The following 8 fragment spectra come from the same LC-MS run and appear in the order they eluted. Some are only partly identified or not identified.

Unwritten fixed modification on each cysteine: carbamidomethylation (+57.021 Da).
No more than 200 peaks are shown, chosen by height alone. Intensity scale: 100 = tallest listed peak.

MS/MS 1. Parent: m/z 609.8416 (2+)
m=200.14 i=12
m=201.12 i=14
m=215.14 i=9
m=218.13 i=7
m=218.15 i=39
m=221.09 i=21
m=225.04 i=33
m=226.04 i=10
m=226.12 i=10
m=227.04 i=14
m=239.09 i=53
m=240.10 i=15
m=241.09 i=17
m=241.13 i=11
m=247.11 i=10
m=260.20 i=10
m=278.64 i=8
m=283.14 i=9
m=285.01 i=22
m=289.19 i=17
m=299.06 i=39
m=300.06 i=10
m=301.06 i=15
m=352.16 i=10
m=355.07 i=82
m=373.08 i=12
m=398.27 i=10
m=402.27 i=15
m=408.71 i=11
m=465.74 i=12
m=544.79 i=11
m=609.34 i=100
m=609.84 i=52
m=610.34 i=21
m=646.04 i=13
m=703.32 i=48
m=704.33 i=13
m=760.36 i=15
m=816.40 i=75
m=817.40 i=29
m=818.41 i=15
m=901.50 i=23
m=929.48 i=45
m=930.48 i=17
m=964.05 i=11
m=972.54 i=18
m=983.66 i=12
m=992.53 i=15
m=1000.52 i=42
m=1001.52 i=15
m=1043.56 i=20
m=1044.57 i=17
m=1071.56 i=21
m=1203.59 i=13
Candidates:
  TRNEMAILAAK via the M+1 peak (very strong, 99%)
Protein: Glyoxylate reductase/hydroxypyruvate reductase-like (LOC113515952, A0A6J1WUH6); Precursor neutral mass: 1217.669 Da (M+1 peak)
Peak assignments: y2-18 at 200.14, y2-17 at 201.12, y2 at 218.15, b2-17 at 241.13, y3 at 289.19, b6^2 at 352.16, y4 at 402.27, b7^2 at 408.71, precursor^2 at 609.34, precursor^2 iso1 at 609.84, precursor^2 iso2 at 610.34, b6 at 703.32, b6 iso1 at 704.33, b7 at 816.40, b7 iso1 at 817.40, b7 iso2 at 818.41, a8 at 901.50, b8 at 929.48, b8 iso1 at 930.48, b9 at 1000.52, b9 iso1 at 1001.52, a10 at 1043.56, a10 iso1 at 1044.57, b10 at 1071.56

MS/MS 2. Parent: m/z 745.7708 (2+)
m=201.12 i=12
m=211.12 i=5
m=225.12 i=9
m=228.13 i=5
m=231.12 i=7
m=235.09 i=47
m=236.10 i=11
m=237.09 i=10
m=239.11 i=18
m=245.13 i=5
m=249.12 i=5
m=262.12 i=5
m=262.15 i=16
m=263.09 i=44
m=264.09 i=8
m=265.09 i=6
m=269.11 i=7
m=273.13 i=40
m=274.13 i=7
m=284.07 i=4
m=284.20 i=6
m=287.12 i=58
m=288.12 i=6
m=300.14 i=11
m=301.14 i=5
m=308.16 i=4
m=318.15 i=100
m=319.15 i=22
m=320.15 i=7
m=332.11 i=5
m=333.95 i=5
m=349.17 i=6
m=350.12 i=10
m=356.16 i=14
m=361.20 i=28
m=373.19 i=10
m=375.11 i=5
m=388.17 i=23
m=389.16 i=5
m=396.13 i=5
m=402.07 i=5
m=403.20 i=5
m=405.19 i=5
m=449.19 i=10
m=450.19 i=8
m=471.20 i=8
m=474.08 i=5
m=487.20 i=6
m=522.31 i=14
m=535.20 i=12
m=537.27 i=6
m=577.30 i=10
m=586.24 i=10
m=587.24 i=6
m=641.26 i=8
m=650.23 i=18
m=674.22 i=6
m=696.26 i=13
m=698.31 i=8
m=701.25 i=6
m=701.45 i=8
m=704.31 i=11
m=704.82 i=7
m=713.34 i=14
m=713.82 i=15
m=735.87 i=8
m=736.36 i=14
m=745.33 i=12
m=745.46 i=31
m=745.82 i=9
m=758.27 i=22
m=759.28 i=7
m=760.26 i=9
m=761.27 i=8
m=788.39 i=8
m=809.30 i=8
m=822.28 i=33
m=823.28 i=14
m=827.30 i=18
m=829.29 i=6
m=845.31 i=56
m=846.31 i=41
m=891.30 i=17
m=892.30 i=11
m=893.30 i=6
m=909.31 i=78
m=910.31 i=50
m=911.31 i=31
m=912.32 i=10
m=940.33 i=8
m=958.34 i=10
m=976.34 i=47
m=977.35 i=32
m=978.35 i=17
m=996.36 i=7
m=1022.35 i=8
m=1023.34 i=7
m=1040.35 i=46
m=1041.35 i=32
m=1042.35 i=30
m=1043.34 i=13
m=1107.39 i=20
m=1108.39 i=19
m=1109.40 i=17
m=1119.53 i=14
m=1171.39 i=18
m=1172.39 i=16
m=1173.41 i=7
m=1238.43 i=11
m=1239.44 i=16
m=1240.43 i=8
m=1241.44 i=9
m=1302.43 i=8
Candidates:
  SVMMMSGDDM(ox)THM via the M+2 peak (very strong, 99%)
Precursor neutral mass: 1489.527 Da (M+2 peak)
Peak assignments: y2-18 at 269.11, y2 at 287.12, y2 iso1 at 288.12, b3-18 at 300.14, b3-18 iso1 at 301.14, b3 at 318.15, b3 iso1 at 319.15, internal-MMS-18 at 332.11, internal-MMS at 350.12, y3 at 388.17, b4 at 449.19, y4-64 at 471.20, y4 at 535.20, y5 at 650.23, y12^2 at 701.25, y7-64 at 758.27, y7-64 iso1 at 759.28, y7 at 822.28, y7 iso1 at 823.28, y8-64 at 845.31, y8-64 iso1 at 846.31, y8-18 at 891.30, y8-18 iso1 at 892.30, y8 at 909.31, y8 iso1 at 910.31, y8 iso2 at 911.31, y8 iso3 at 912.32, y9-18 at 1022.35, y9 at 1040.35, y9 iso1 at 1041.35, y9 iso2 at 1042.35, y10-64 at 1107.39, y10-64 iso1 at 1108.39, y10-64 iso2 at 1109.40, y10 at 1171.39, y10 iso1 at 1172.39, y11-64 at 1238.43, y11-64 iso1 at 1239.44, y11 at 1302.43

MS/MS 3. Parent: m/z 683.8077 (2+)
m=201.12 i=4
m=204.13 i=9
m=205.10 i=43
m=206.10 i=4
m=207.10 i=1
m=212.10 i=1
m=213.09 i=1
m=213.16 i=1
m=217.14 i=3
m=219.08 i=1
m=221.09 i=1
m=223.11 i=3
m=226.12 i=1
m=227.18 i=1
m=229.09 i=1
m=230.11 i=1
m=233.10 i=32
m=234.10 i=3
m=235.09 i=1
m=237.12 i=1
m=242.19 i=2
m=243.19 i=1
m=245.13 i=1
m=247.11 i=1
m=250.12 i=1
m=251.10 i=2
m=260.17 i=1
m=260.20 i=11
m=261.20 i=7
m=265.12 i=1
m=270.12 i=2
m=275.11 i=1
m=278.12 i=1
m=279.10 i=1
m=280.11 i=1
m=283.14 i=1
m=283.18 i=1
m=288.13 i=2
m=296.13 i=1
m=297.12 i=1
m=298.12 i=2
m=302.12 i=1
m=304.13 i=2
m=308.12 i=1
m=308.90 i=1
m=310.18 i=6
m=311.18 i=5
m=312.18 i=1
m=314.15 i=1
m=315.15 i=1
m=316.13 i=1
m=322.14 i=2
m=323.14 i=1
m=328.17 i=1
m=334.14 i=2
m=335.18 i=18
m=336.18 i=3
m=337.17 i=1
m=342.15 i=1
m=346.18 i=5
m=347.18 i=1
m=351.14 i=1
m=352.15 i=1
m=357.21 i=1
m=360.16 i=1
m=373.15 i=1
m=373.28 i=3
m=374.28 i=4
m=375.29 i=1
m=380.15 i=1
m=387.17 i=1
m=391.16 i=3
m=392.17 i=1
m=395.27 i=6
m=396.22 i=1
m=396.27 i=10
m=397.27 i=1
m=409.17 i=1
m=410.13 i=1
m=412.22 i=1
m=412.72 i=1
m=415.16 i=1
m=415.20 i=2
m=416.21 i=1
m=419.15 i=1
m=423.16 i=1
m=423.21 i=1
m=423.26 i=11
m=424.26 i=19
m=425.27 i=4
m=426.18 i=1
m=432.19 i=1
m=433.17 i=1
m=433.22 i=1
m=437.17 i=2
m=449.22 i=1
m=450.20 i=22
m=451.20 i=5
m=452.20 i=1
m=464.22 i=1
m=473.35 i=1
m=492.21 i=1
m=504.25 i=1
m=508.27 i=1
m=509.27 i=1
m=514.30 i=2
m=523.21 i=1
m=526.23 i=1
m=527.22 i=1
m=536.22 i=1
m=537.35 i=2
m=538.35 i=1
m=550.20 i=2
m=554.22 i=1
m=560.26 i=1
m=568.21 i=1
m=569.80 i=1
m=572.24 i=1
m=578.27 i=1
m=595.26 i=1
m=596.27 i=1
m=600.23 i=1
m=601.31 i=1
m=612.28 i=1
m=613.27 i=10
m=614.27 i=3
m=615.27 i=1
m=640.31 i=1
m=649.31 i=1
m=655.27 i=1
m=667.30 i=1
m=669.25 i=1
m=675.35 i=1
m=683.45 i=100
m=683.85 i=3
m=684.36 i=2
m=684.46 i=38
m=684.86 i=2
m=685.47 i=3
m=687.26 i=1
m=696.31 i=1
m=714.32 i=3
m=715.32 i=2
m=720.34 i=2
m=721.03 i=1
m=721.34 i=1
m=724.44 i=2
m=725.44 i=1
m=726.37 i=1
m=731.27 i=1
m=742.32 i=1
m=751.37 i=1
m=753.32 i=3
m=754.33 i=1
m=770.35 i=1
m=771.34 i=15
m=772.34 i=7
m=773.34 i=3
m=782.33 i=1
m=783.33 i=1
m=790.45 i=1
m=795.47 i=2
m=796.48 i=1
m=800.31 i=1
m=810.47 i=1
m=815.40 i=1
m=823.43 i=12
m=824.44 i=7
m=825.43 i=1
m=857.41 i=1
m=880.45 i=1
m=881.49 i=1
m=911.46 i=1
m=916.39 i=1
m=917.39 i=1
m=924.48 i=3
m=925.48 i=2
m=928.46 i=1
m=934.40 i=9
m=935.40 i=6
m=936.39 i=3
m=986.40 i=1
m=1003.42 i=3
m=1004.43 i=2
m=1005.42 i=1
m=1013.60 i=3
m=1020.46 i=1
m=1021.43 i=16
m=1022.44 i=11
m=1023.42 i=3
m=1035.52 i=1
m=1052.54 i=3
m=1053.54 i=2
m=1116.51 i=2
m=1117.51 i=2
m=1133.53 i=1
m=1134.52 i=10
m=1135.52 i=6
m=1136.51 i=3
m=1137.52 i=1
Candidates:
  TMLSYGTYN(deam)MGK (very strong, 99%)
Protein: Basic juvenile hormone-suppressible protein 1 (LOC113509921, A0A6J1WF64); Precursor neutral mass: 1365.601 Da
Peak assignments: internal-LS at 201.12, y2 at 204.13, a2 at 205.10, a2 iso1 at 206.10, internal-ML-28 at 217.14, internal-SY-28 at 223.11, b2 at 233.10, b2 iso1 at 234.10, internal-TY-28 at 237.12, internal-ML at 245.13, internal-TY-18 at 247.11, internal-SY at 251.10, internal-TY at 265.12, internal-YN(deam) at 279.10, internal-YGT-18 at 304.13, internal-SYG at 308.12, internal-YGT at 322.14, b3-18 at 328.17, y3 at 335.18, y3 iso1 at 336.18, b3 at 346.18, b3 iso1 at 347.18, internal-TYN(deam) at 380.15, internal-SYGT at 409.17, b4-18 at 415.20, b4-18 iso1 at 416.21, y4-18 at 432.19, y4-17 at 433.17, internal-GTYN(deam) at 437.17, y4 at 450.20, y4 iso1 at 451.20, b5-18 at 578.27, y5 at 613.27, y5 iso1 at 614.27, y5 iso2 at 615.27, y6-18 at 696.31, y7-18 at 753.32, y7-18 iso1 at 754.33, y7 at 771.34, y7 iso1 at 772.34, y7 iso2 at 773.34, y8-18 at 916.39, y8-18 iso1 at 917.39, y8 at 934.40, y8 iso1 at 935.40, y9-18 at 1003.42, y9-18 iso1 at 1004.43, y9-18 iso2 at 1005.42, y9 at 1021.43, y9 iso1 at 1022.44, y10-18 at 1116.51, y10-18 iso1 at 1117.51, y10 at 1134.52, y10 iso1 at 1135.52, y10 iso2 at 1136.51, y10 iso3 at 1137.52

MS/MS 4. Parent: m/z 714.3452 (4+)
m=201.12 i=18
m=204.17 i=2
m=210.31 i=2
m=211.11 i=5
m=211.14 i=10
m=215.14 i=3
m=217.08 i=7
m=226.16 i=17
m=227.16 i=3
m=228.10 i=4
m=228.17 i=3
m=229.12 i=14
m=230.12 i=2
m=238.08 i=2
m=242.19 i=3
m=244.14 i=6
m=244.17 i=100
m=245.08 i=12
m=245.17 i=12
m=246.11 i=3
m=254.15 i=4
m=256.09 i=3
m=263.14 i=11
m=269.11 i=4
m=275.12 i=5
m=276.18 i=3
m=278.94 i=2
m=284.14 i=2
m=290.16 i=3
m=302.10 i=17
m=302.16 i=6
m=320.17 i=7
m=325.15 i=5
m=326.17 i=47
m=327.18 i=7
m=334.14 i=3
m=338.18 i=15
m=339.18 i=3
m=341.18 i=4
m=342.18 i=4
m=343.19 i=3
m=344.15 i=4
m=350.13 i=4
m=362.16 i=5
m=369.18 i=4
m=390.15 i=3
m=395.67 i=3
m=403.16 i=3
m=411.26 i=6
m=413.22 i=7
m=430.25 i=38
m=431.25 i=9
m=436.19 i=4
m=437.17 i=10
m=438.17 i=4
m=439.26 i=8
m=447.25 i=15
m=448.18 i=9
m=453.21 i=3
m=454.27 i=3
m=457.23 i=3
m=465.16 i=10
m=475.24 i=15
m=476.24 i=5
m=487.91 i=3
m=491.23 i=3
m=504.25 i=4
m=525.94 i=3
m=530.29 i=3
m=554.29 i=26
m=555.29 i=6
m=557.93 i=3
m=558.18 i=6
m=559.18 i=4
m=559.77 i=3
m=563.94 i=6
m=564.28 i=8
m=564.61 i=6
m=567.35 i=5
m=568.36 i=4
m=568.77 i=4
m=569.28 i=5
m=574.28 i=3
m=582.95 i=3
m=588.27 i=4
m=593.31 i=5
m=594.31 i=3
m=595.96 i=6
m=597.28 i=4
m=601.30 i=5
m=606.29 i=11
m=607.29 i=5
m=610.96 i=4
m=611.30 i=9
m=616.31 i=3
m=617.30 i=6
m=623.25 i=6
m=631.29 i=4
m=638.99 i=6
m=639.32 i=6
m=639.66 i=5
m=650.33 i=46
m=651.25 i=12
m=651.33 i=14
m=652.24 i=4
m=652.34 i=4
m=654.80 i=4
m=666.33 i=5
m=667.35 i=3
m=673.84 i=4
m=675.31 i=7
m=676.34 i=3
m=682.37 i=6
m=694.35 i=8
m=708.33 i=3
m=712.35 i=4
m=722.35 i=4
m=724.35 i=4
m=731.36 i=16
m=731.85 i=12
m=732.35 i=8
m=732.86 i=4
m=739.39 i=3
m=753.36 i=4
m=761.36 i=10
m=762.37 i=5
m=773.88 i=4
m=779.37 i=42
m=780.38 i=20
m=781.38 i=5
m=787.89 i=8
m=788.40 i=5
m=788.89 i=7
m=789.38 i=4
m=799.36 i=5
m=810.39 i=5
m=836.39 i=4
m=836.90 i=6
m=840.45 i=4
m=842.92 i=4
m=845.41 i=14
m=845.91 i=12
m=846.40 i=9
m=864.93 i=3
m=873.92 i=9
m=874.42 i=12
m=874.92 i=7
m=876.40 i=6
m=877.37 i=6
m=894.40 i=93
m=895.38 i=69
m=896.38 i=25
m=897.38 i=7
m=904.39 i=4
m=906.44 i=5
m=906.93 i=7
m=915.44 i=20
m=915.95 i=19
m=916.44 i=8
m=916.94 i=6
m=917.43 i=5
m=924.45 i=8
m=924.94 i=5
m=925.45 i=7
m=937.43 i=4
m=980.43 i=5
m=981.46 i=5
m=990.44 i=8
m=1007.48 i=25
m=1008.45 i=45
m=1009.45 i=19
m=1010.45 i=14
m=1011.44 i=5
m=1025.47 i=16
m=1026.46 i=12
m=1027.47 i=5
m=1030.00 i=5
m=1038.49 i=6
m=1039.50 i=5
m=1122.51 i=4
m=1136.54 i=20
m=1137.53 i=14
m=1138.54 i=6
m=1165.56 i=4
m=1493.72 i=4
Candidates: no peptide assigned
Precursor neutral mass: 2853.352 Da

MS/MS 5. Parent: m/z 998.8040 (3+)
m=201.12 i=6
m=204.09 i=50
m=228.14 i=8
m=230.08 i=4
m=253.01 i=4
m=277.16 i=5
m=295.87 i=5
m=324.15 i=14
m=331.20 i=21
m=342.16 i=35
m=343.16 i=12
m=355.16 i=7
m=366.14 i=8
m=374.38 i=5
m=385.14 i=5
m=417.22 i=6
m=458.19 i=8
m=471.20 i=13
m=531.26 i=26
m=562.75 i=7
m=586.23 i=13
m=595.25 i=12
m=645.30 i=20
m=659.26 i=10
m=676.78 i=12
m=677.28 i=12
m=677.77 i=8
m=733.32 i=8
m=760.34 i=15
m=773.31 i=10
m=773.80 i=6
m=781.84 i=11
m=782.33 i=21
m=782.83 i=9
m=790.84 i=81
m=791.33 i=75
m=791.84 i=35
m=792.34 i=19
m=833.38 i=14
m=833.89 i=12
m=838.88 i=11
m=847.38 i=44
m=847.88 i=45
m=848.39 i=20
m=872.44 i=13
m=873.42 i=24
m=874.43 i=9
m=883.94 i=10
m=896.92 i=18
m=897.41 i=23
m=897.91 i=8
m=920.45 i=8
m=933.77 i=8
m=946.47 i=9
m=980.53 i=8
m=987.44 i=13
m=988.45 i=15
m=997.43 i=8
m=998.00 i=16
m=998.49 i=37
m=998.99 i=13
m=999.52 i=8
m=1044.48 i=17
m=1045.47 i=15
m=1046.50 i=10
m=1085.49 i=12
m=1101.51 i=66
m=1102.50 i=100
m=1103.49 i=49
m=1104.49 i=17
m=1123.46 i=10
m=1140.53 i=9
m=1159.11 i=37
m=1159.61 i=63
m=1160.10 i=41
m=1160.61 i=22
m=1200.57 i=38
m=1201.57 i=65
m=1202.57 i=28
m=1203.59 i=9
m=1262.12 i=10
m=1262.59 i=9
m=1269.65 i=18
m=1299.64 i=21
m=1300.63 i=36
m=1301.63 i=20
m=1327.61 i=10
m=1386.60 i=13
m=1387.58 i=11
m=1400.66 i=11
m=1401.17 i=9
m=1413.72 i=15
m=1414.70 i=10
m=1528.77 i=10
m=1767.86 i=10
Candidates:
  GHFEN(deam)GETIHNDLDIVVGGDLNNNQNR via the M+2 peak (strong, 90%)
Protein: Apolipophorin isoform X1 (LOC113521068, A0A6J1X726); Precursor neutral mass: 2993.390 Da (M+2 peak)
Peak assignments: internal-GGD at 230.08, b3-18 at 324.15, b3 at 342.16, internal-NDL at 343.16, y3 at 417.22, internal-NDLD at 458.19, b4 at 471.20, y4 at 531.26, b5 at 586.23, y5 at 645.30, b12^2 at 676.78, b12^2 iso1 at 677.28, b13^2 at 733.32, b14-18^2 at 781.84, b14-17^2 at 782.33, b14-17^2 iso1 at 782.83, b14^2 at 790.84, b14^2 iso1 at 791.33, b15^2 at 847.38, b15^2 iso1 at 847.88, b15^2 iso2 at 848.39, y7 at 872.44, b16^2 at 896.92, b16^2 iso1 at 897.41, b16^2 iso2 at 897.91, y9 at 1044.48, y9 iso1 at 1045.47, y10 at 1101.51, b10 at 1123.46, y11 at 1200.57, y11 iso1 at 1201.57, y12 at 1299.64

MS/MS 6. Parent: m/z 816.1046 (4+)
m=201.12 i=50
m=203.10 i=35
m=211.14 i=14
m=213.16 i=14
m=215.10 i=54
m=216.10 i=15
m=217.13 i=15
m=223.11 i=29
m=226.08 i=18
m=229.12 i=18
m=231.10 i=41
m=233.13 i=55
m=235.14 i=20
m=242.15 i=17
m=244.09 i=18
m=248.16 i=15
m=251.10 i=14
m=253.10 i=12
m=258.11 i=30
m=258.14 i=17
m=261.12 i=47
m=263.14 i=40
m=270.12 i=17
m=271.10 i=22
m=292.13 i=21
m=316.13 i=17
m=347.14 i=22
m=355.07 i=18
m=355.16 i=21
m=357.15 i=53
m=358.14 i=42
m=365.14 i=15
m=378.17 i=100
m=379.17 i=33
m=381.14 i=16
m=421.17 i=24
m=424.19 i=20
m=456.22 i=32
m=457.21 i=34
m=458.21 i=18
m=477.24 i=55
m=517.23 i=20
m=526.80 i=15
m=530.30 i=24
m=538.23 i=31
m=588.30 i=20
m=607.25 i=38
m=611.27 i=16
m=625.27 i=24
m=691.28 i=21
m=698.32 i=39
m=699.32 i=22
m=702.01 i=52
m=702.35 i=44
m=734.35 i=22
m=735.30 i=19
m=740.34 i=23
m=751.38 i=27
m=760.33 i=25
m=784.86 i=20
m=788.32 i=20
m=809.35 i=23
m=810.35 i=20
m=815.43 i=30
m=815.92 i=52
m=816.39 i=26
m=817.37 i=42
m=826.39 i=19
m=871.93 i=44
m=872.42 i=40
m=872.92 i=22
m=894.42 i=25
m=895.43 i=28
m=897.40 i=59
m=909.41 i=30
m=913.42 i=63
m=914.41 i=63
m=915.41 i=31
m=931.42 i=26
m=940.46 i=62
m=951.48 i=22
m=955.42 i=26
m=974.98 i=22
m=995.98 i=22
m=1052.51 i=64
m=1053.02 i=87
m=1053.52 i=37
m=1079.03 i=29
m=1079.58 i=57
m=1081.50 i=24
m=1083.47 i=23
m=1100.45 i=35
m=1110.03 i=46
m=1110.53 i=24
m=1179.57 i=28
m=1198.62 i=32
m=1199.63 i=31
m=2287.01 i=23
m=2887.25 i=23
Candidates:
  DVYVYQEGEQYPYYNSYWSQNQVSNH via the M+1 peak (moderate, 80%)
  DVYVYQEGEQYPYYN(deam)SYWSQNQVSNH (very weak, 5%)
Either deamidation, or the instrument picked a heavier isotope.
Protein: Arylphorin (LOC113516268, Q24995); Precursor neutral mass: 3260.389 Da (M+1 peak)
Peak assignments for the leading candidate: b2 at 215.10, y2-17 at 253.10, y2 at 270.12, internal-YNS-18 at 347.14, y3 at 357.15, internal-YNS at 365.14, b3 at 378.17, b3 iso1 at 379.17, internal-YQE at 421.17, internal-YPY at 424.19, y4 at 456.22, y8^2 at 457.21, b4 at 477.24, internal-PYYN at 538.23, internal-PYYNS at 625.27, y6 at 698.32, y7-17 at 809.35, y7-17 iso1 at 810.35, y7 at 826.39, b7 at 897.40, y8 at 913.42, b9 at 1083.47, b23-17 at 2887.25

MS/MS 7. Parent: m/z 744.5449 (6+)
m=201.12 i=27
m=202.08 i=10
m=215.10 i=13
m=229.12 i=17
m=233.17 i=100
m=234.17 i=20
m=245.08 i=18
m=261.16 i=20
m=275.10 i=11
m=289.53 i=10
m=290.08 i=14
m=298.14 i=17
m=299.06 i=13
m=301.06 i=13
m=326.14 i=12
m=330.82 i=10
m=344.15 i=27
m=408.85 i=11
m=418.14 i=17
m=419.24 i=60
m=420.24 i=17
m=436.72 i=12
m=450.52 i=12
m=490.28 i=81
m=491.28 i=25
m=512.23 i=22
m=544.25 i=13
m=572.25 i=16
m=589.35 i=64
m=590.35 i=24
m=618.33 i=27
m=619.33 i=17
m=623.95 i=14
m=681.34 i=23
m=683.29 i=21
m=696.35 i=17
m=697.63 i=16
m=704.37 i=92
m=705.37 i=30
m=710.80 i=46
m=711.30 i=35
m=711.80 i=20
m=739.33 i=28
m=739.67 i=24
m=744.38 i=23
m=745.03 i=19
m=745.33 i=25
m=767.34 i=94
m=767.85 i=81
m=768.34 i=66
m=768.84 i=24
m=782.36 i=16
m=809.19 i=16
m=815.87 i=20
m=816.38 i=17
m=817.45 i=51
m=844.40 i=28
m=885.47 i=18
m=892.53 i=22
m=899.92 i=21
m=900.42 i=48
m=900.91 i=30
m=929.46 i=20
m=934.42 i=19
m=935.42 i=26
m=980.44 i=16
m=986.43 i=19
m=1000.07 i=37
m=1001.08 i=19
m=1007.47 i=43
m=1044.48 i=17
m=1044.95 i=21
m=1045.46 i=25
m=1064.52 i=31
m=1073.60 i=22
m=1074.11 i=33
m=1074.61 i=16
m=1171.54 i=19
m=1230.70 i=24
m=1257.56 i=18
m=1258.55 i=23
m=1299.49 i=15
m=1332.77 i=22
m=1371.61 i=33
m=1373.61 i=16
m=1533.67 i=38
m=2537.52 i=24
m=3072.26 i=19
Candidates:
  CPEHSHHQQHAALPPACEQVFGGTSTLRPLSLVLDVAPFR via the M+2 peak (strong, 85%)
  another sequence or form (very weak, 15%)
Precursor neutral mass: 4461.226 Da (M+2 peak)
Peak assignments: internal-CEQ at 418.14, y3 at 419.24, y3 iso1 at 420.24, b11^3 at 450.52, y4 at 490.28, y4 iso1 at 491.28, b14^3 at 544.25, y5 at 589.35, y5 iso1 at 590.35, internal-PPACEQ at 683.29, y6 at 704.37, b12^2 at 710.80, b12^2 iso1 at 711.30, b12^2 iso2 at 711.80, b19^3 at 739.33, b13^2 at 767.34, b13^2 iso1 at 767.85, b14^2 at 815.87, y7 at 817.45, y16^2 at 892.53, b16^2 at 899.92, b16^2 iso1 at 900.42, b16^2 iso2 at 900.91, y19^2 at 1000.07, y20^2 at 1073.60, y20^2 iso1 at 1074.11, y20^2 iso2 at 1074.61, b25-18^2 at 1373.61, b13 at 1533.67

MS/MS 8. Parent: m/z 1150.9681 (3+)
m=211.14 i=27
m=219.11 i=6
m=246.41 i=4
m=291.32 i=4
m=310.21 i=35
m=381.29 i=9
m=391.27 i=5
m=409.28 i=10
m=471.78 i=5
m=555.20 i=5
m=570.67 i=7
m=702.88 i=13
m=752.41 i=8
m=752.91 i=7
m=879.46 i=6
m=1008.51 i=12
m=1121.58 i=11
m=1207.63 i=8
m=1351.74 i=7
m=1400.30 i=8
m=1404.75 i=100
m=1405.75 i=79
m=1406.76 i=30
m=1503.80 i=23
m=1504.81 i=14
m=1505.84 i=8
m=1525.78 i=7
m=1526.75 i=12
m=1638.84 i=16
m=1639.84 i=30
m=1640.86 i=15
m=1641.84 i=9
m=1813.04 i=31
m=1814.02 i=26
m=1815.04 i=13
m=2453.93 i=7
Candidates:
  VLGN(deam)SLVHESVAFNGIPLVVPSVLEQYQTALR (weak, 55%)
  VLGNSLVHESVAFN(deam)GIPLVVPSVLEQYQTALR (very weak, 20%)
  another sequence or form (very weak, 25%)
The doubt is over which residue is modified.
Precursor neutral mass: 3449.882 Da
Peak assignments for the leading candidate: internal-IP at 211.14, internal-AF at 219.11, internal-PLV at 310.21, internal-PLVV at 409.28, y12^2 at 702.88, y13^2 at 752.41, y13^2 iso1 at 752.91, y7 at 879.46, y8 at 1008.51, y9 at 1121.58, b12 at 1207.63, y12 at 1404.75, y12 iso1 at 1405.75, y12 iso2 at 1406.76, y13 at 1503.80, y13 iso1 at 1504.81, b15 at 1525.78, b16 at 1638.84, b16 iso1 at 1639.84, b16 iso2 at 1640.86, y16 at 1813.04

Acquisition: The sample comes from Galleria mellonella. Recorded for this sample: material: saliva; time: larva; medium: beeswax. Digestion of the proteins employed trypsin. Mass spectrometer used: Q Exactive HF.